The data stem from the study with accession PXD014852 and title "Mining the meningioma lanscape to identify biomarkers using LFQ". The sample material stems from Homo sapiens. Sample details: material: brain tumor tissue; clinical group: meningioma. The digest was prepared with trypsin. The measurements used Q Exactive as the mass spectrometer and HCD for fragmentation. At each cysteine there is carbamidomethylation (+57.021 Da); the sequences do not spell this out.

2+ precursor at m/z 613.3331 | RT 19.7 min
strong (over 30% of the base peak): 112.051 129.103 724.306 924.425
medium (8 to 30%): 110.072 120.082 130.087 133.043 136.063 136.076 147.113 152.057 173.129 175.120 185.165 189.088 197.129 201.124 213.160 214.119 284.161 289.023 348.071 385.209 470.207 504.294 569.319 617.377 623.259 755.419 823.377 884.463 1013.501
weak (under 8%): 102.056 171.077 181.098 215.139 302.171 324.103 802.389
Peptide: IVEESVTGVHR, probability 99%
Mods: none
Monoisotopic mass: 1224.6463 Da
Cleavages seen: 5 of 10
Precursor neutral mass: 1224.652 Da
Assigned peaks:
102.056,immonium E
110.072,immonium H
175.120,y1
185.165,a2
213.160,b2
569.319,y5
755.419,y7
884.463,y8
1013.501,y9